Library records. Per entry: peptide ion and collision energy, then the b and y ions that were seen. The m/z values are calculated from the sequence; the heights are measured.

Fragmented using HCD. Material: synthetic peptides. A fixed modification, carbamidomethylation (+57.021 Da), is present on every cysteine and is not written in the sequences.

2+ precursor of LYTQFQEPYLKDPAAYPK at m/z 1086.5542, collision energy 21
{147.11, 2%} "y1+"
{244.17, 67%} "y2+"
{277.15, 4%} "b2+"
{407.23, 20%} "y3+"
{478.27, 5%} "y4+"
{506.26, 3%} "b4+"
{646.36, 100%} "y6+"
{653.33, 8%} "b5+"
{761.38, 9%} "y7+"
{781.39, 10%} "b6+"
{833.93, 7%} "y14++"
{883.44, 5%} "b15++"
{889.48, 7%} "y8+"
{897.96, 7%} "y15++"
{910.43, 27%} "b7+"
{948.48, 17%} "y16++"
{964.98, 12%} "b16++"
{1030.01, 3%} "y17++"
{1170.55, 3%} "b9+"
{1262.68, 43%} "y11+"
{1283.63, 4%} "b10+"
{1391.72, 11%} "y12+"
{1519.78, 7%} "y13+"
{1526.75, 50%} "b12+"
{1765.88, 7%} "b15+"
{1928.94, 13%} "b16+"

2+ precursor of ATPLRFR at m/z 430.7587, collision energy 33
{173.09, 22%} "b2+"
{175.12, 32%} "y1+"
{322.19, 10%} "y2+"
{344.72, 100%} "y5++"
{395.24, 14%} "y6++"
{478.29, 3%} "y3+"
{539.33, 6%} "b5+"
{591.37, 3%} "y4+"
{686.40, 3%} "b6+"
{688.43, 34%} "y5+"

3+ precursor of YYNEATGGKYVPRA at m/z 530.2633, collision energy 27
{327.13, 10%} "b2+"
{343.21, 6%} "y3+"
{424.24, 2%} "y8++"
{442.28, 2%} "y4+"
{474.77, 5%} "y9++"
{510.29, 10%} "y10++"
{574.81, 12%} "y11++"
{605.34, 6%} "y5+"
{631.83, 100%} "y12++"
{713.36, 42%} "y13++"
{847.48, 3%} "y8+"
{948.53, 4%} "y9+"
{1019.56, 2%} "y10+"

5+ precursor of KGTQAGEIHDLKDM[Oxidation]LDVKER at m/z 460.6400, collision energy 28
{175.12, 7%} "y1+"
{186.12, 2%} "b2+"
{208.12, 5%} "b4++"
{216.63, 6%} "y3++"
{243.64, 2%} "b5++"
{266.17, 100%} "y4++"
{287.17, 4%} "b3+"
{304.16, 19%} "y2+"
{415.23, 14%} "b4+"
{421.56, 16%} "y10+++"
{432.26, 25%} "y3+"
{453.74, 2%} "y7++"
{459.91, 4%} "y11+++"
{461.74, 3%} "b9++"
{486.27, 3%} "b5+"
{505.59, 32%} "y12+++"
{511.25, 9%} "y8++"
{514.25, 2%} "b14+++"
{519.25, 13%} "b10++"
{543.29, 19%} "b6+"
{551.95, 1%} "b15+++"
{575.30, 7%} "y9++"
{575.80, 5%} "b11++"
{586.30, 7%} "y14+++"
{590.29, 31%} "b16+++"
{605.31, 39%} "y15+++"
{623.31, 3%} "b17+++"
{628.99, 18%} "y16+++"
{631.84, 4%} "y10++"
{646.35, 5%} "y5+"
{666.01, 9%} "b18+++"
{671.67, 1%} "y17+++"
{672.33, 8%} "b7+"
{689.36, 7%} "y11++"
{757.89, 5%} "y12++"
{759.44, 2%} "y6+"
{785.42, 4%} "b8+"

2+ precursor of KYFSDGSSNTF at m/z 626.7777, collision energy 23
{166.09, 55%} "y1+"
{267.13, 43%} "y2+"
{292.17, 8%} "b2+"
{381.18, 4%} "y3+"
{393.18, 1%} "b7++"
{439.23, 17%} "b3+"
{468.21, 3%} "y4+"
{493.71, 7%} "b9++"
{526.27, 6%} "b4+"
{544.24, 100%} "b10++"
{555.24, 1%} "y5+"
{612.26, 3%} "y6+"
{641.29, 12%} "b5+"
{698.31, 4%} "b6+"
{727.29, 3%} "y7+"
{785.35, 13%} "b7+"
{814.32, 6%} "y8+"
{872.38, 12%} "b8+"
{961.39, 3%} "y9+"
{986.42, 38%} "b9+"
{1087.47, 34%} "b10+"

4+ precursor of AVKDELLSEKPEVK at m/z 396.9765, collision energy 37
{147.11, 40%} "y1+"
{171.11, 10%} "b2+"
{236.64, 2%} "y4++"
{246.18, 67%} "y2+"
{299.21, 3%} "b3+"
{300.69, 4%} "y5++"
{375.22, 7%} "y3+"
{408.73, 25%} "y7++"
{414.23, 17%} "b4+"
{465.27, 3%} "y8++"
{472.28, 100%} "y4+"
{543.28, 29%} "b5+"
{600.37, 26%} "y5+"
{656.36, 9%} "b6+"
{729.41, 6%} "y6+"
{816.45, 17%} "y7+"
{929.53, 2%} "y8+"

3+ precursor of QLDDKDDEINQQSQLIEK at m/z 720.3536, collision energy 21
{276.16, 67%} "y2+"
{544.29, 33%} "y9++"
{715.33, 67%} "b6+"
{717.41, 100%} "y6+"
{845.47, 67%} "y7+"
{959.46, 67%} "y16++"

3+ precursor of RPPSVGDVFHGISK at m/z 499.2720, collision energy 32
{147.11, 14%} "y1+"
{176.11, 1%} "b3++"
{219.63, 1%} "b4++"
{234.14, 21%} "y2+"
{254.16, 8%} "b2+"
{271.16, 28%} "y5++"
{297.67, 5%} "b6++"
{344.69, 20%} "y6++"
{347.23, 4%} "y3+"
{355.19, 9%} "b7++"
{394.23, 16%} "y7++"
{404.25, 39%} "y4+"
{404.72, 4%} "b8++"
{438.25, 42%} "b4+"
{451.74, 3%} "y8++"
{478.25, 2%} "b9++"
{480.25, 8%} "y9++"
{529.79, 2%} "y10++"
{537.31, 12%} "b5+"
{541.31, 47%} "y5+"
{546.78, 19%} "b10++"
{575.29, 49%} "b11++"
{594.34, 11%} "b6+"
{621.83, 3%} "y12++"
{631.84, 10%} "b12++"
{670.35, 11%} "y13++"
{675.35, 11%} "b13++"
{688.38, 35%} "y6+"
{709.36, 100%} "b7+"
{787.45, 6%} "y7+"
{808.43, 27%} "b8+"
{902.47, 4%} "y8+"
{955.50, 24%} "b9+"
{959.49, 11%} "y9+"

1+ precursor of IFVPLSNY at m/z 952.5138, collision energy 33
{182.08, 1%} "y1+"
{261.16, 35%} "b2+"
{296.12, 6%} "y2+"
{360.23, 6%} "b3+"
{383.16, 20%} "y3+"
{457.28, 4%} "b4+"
{496.24, 5%} "y4+"
{570.36, 1%} "b5+"
{593.29, 100%} "y5+"
{692.36, 9%} "y6+"
{771.44, 1%} "b7+"

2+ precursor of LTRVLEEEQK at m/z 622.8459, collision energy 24
{147.11, 30%} "y1+"
{275.17, 57%} "y2+"
{371.24, 7%} "b3+"
{404.21, 16%} "y3+"
{485.76, 8%} "b8++"
{515.78, 2%} "y8++"
{533.26, 32%} "y4+"
{549.79, 11%} "b9++"
{566.30, 3%} "y9++"
{583.39, 16%} "b5+"
{662.30, 11%} "y5+"
{712.44, 46%} "b6+"
{775.38, 4%} "y6+"
{841.48, 40%} "b7+"
{874.45, 8%} "y7+"
{970.52, 100%} "b8+"
{1098.58, 53%} "b9+"

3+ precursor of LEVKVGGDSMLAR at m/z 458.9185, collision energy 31
{175.12, 16%} "y1+"
{180.12, 1%} "y3++"
{243.13, 32%} "b2+"
{245.64, 2%} "y4++"
{246.16, 19%} "y2+"
{342.21, 6%} "b7++"
{359.24, 56%} "y3+"
{443.24, 2%} "b9++"
{490.28, 21%} "y4+"
{517.28, 54%} "y10++"
{566.81, 45%} "y11++"
{569.37, 3%} "b5+"
{577.31, 29%} "y5+"
{626.39, 2%} "b6+"
{631.33, 17%} "y12++"
{692.34, 6%} "y6+"
{749.36, 11%} "y7+"
{798.44, 5%} "b8+"
{806.38, 100%} "y8+"
{885.47, 8%} "b9+"
{905.45, 90%} "y9+"
{1016.51, 3%} "b10+"
{1033.55, 6%} "y10+"

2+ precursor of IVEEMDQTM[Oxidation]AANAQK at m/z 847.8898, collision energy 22
{147.11, 25%} "y1+"
{213.16, 31%} "b2+"
{275.17, 25%} "y2+"
{342.20, 19%} "b3+"
{346.21, 38%} "y3+"
{460.25, 69%} "y4+"
{471.24, 38%} "b4+"
{531.29, 38%} "y5+"
{602.33, 44%} "y6+"
{677.29, 19%} "y12++"
{717.31, 25%} "b6+"
{741.81, 100%} "y13++"
{749.36, 38%} "y7+"
{791.35, 19%} "y14++"
{845.37, 25%} "b7+"
{850.41, 56%} "y8+"
{946.42, 19%} "b8+"
{978.47, 31%} "y9+"
{1093.49, 94%} "y10+"
{1164.49, 19%} "b10+"
{1224.53, 38%} "y11+"
{1235.53, 31%} "b11+"
{1349.57, 12%} "b12+"
{1353.58, 19%} "y12+"
{1420.61, 12%} "b13+"
{1482.62, 19%} "y13+"
{1548.67, 6%} "b14+"

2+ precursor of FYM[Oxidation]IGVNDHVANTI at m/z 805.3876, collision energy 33
{132.10, 5%} "y1+"
{233.15, 15%} "y2+"
{311.14, 51%} "b2+"
{347.19, 3%} "y3+"
{418.23, 2%} "y4+"
{458.17, 100%} "b3+"
{517.30, 1%} "y5+"
{520.26, 1%} "y10++"
{547.24, 3%} "b9++"
{571.26, 3%} "b4+"
{628.28, 5%} "b5+"
{654.36, 15%} "y6+"
{727.35, 3%} "b6+"
{769.38, 5%} "y7+"
{883.43, 16%} "y8+"
{982.50, 7%} "y9+"
{1039.52, 41%} "y10+"
{1093.48, 4%} "b9+"
{1152.60, 24%} "y11+"
{1192.55, 4%} "b10+"
{1263.58, 3%} "b11+"
{1299.64, 8%} "y12+"
{1377.63, 2%} "b12+"